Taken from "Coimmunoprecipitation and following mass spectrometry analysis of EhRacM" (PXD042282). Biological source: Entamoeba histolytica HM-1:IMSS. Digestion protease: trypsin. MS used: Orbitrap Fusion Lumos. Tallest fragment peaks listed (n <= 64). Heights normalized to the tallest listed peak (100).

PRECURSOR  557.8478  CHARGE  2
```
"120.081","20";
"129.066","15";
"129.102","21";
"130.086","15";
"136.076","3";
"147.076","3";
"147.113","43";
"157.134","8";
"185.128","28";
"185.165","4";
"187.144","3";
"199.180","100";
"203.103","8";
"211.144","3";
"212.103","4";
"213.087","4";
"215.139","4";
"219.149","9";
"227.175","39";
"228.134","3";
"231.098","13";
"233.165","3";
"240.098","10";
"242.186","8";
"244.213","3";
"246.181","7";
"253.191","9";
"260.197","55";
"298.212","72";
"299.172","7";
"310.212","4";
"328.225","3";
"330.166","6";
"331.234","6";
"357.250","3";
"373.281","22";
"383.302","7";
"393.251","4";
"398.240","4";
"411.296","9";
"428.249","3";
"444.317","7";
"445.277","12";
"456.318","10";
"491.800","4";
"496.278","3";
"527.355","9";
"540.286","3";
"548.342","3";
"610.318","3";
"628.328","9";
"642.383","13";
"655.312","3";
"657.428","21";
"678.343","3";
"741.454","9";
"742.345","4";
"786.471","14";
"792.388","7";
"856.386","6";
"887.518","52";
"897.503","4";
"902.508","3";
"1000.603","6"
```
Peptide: LLFVDAPIVK, probability 0.98
Molecular formula: C55H91N11O13
Monoisotopic mass: 1113.6798 Da
Precursor mass error: +1.1 ppm
Intensity explained: 36%
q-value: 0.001
Organism: Entamoeba histolytica
Observed mass: 1113.681 Da
Order taken from the database: P7-I8
Peak assignments: 120.081 imm(F); 129.102 y1-H2O; 130.086 y1-NH3; 147.113 y1; 199.180 a2; 227.175 b2; 246.181 y2; 310.212 internal PIV; 456.318 y4; 527.355 y5; 642.383 y6; 741.454 y7
Apparently also in the isolation window: LLTEVLNAIK, 2+, precursor 557.35. Ions: 260.197 y2; 328.225 b3; 331.234 y3; 445.277 y4; 657.428 y6; 786.471 y7; 887.518 y8; 1000.603 y9